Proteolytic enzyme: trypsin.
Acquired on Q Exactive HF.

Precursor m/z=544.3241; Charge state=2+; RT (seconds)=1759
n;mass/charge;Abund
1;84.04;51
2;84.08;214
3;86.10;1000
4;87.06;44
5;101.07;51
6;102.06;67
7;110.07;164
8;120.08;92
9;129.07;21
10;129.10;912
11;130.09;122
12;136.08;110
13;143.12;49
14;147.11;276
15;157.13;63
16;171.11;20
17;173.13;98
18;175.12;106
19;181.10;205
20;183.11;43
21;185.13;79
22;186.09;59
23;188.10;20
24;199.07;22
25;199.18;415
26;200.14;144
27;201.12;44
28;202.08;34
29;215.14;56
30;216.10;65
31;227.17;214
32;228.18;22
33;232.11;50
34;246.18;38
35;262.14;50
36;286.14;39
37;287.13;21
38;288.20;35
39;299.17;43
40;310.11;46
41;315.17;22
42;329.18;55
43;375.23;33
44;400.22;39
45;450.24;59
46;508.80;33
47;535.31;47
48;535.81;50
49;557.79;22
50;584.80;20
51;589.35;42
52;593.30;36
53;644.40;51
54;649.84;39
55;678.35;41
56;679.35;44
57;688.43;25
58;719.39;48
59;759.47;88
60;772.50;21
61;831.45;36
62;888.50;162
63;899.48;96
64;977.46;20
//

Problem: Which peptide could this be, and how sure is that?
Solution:
1) AKEAVTLLDK (confidence 99%)

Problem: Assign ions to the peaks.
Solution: [(84.04, "E-H2O immonium"), (84.08, "K-NH3 immonium"), (86.10, "L/I immonium"), (102.06, "E immonium"), (129.10, "y1-H2O"), (130.09, "y1-NH3"), (147.11, "y1"), (183.11, "b2-NH3"), (200.14, "b2"), (262.14, "y2"), (329.18, "b3"), (375.23, "y3"), (400.22, "b4"), (508.80, "y9(2+)"), (535.31, "prec-H2O(2+)"), (535.81, "prec-NH3(2+)"), (589.35, "y5"), (888.50, "y8")]

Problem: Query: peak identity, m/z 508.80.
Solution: What appears at m/z 508.80 is y9(2+), namely the last 9 residues (KEAVTLLDK), charge 2+.

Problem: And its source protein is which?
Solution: Signal recognition particle subunit SRP72 (A0A7M7G6T7), residues 354 to 363 (shared; other genes: 1).